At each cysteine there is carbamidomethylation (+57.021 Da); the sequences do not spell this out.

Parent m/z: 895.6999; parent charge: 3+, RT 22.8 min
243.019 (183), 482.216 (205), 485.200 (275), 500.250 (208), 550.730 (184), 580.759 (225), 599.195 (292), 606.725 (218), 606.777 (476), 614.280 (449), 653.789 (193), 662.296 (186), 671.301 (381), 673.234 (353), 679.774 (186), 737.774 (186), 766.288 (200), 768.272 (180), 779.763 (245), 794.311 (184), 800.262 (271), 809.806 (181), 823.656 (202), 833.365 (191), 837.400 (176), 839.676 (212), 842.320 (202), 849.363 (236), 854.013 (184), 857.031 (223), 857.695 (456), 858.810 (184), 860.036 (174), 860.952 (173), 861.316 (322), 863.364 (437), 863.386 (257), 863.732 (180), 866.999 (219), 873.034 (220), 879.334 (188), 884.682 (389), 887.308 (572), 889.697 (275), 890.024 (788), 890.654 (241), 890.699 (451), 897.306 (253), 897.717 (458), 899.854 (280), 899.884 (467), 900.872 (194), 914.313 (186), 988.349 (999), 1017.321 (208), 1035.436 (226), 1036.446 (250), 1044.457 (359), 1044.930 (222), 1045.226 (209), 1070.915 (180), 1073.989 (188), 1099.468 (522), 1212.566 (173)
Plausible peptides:
1) QLQEDQENNLQDNQTSNSS(ph)PCR - 85%
Elemental formula: C100H162N35O48PS | Monoisotopic mass: 2684.0770 Da | Precursor error: +0.3 ppm | Share of listed intensity explained: 31% | Bonds covered: 8 of 21 | Organism: Homo sapiens | Precursor neutral mass: 2684.078 Da | Order not shown by the fragments: Q1-D5, Q6-N9, D12-Q14, N17-S18, S19-R22
Fragment assignments: 482.216 = b4-17, 599.195 = y4, 606.725 = y10-18^2, 614.280 = b5, 673.234 = y11^2, 800.262 = y6, 842.320 = y14-17^2, 887.308 = y7, 889.697 = p-18^3, 890.024 = p-17^3, 988.349 = y8, 1044.930 = y18-98^2, 1099.468 = b9, 1212.566 = b10

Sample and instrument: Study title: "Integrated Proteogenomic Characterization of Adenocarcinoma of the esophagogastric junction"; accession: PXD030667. Sample organism: Homo sapiens. The proteins had been digested by trypsin. Instrument | autoflex.